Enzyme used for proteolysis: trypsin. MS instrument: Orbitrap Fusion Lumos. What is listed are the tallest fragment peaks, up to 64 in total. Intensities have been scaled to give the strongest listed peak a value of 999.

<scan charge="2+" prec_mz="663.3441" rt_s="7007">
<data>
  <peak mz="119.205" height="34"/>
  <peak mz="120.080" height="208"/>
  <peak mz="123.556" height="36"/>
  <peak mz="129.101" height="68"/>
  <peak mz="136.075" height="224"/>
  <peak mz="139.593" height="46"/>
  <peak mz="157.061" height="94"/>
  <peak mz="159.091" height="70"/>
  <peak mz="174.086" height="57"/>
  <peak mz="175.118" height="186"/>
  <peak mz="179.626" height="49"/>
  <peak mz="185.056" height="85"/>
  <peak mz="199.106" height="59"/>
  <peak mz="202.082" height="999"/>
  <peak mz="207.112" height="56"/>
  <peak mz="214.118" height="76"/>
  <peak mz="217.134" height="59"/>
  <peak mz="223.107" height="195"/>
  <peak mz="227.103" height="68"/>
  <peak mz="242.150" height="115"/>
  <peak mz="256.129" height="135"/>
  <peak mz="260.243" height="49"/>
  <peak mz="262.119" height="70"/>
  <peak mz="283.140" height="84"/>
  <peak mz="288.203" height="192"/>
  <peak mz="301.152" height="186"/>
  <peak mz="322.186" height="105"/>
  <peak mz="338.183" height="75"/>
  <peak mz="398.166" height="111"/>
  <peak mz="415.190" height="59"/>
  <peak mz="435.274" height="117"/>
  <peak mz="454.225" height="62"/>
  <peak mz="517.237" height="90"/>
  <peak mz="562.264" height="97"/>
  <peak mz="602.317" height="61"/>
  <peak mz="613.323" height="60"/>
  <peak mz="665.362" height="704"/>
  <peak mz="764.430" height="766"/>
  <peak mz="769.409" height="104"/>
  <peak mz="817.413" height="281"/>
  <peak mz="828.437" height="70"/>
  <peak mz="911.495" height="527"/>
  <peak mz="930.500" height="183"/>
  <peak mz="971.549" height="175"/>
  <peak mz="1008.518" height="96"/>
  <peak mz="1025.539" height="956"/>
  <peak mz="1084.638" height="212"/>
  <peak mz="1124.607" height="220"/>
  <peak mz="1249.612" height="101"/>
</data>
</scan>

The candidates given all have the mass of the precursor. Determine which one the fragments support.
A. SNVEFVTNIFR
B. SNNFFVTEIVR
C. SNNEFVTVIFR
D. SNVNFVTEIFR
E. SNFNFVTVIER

Option D, SNVNFVTEIFR.

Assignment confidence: confident
Marked peaks: b2 = 202.082 | y8 = 1025.539 | y6 = 764.430 | y5 = 665.362 | y7 = 911.495 | y9 = 1124.607 | imm(F) = 120.080 | b3 = 301.152 | y1 = 175.118 | y3 = 435.274 | b4-NH3 = 398.166 | y2 = 322.186 | b5 = 562.264 | y8-NH3 = 1008.518 | b2-NH3 = 185.056 | b3-H2O = 283.140 | internal-NV = 214.118 | internal-NF = 262.119 | b4 = 415.190 | a2 = 174.086